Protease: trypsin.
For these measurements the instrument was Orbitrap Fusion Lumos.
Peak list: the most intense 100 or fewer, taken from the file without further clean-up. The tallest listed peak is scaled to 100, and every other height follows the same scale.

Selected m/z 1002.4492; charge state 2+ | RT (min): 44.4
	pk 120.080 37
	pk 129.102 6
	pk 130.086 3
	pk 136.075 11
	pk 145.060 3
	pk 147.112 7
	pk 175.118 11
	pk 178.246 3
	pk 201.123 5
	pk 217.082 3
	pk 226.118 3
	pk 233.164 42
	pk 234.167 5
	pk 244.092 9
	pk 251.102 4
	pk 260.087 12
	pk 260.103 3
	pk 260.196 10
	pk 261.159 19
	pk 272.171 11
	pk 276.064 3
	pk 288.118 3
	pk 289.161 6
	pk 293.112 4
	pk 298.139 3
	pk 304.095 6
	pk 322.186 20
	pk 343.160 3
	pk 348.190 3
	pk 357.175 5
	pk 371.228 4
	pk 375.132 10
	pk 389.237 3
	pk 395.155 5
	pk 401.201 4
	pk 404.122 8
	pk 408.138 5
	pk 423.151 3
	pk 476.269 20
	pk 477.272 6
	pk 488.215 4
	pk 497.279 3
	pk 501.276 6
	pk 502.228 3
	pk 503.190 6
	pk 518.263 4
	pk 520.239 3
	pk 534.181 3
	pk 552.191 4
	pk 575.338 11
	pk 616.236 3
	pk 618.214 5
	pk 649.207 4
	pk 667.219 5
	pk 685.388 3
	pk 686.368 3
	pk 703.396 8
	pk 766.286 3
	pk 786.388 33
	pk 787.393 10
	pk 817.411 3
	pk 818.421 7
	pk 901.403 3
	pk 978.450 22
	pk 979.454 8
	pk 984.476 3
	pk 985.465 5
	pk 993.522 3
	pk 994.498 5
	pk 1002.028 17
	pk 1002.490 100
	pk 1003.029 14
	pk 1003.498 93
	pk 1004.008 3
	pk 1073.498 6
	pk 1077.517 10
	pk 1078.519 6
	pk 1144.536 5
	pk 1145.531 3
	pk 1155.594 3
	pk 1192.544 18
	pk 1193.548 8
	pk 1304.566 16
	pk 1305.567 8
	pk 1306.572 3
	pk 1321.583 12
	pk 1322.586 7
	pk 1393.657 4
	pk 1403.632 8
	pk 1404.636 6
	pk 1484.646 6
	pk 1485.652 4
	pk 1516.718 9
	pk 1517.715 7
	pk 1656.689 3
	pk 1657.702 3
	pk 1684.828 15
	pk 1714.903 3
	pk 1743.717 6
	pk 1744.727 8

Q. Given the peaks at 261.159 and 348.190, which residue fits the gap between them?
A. Peak-to-peak difference 87.031; matches serine (S), residue mass 87.032.

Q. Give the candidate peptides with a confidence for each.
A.
- FLSGDYEDVC(cam)DQVSELK, 99%

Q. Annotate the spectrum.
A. 120.080 (immonium F); 129.102 (y1-H2O+); 130.086 (y1-NH3+); 136.075 (immonium Y); 145.060 (int SG); 147.112 (y1+); 201.123 (int LS); 217.082 (int SE); 233.164 (a2+); 234.167 (a2+ M+1); 244.092 (int DQ); 260.087 (int SGD); 260.103 (int VC(cam)); 260.196 (y2+); 261.159 (b2+); 276.064 (int C(cam)D); 293.112 (int YE); 343.160 (int DQV); 348.190 (b3+); 371.228 (y3-H2O+); 375.132 (int DVC(cam)); 389.237 (y3+); 404.122 (int C(cam)DQ); 408.138 (int DYE); 423.151 (int SGDY); 476.269 (y4+); 477.272 (y4+ M+1); 502.228 (b5-H2O+); 503.190 (int VC(cam)DQ); 520.239 (b5+); 575.338 (y5+); 685.388 (y6-H2O+); 686.368 (y6-NH3+); 703.396 (y6+); 818.421 (y7+); 978.450 (y8+); 979.454 (y8+ M+1); 1077.517 (y9+); 1078.519 (y9+ M+1); 1192.544 (y10+); 1193.548 (y10+ M+1); 1304.566 (y11-NH3+); 1305.567 (y11-NH3+ M+1); 1306.572 (y11-NH3+ M+2); 1321.583 (y11+); 1322.586 (y11+ M+1); 1484.646 (y12+); 1485.652 (y12+ M+1); 1656.689 (y14+); 1657.702 (y14+ M+1); 1743.717 (y15+); 1744.727 (y15+ M+1)

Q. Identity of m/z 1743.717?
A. Ion y15+ is the peak at m/z 1743.717: the last 15 residues (SGDYEDVCDQVSELK), charge 1+.

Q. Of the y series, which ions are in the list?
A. y1, y2, y3, y4, y5, y6, y7, y8, y9, y10, y11, y12, y14 and y15.

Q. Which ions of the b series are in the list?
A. b2, b3 and b5.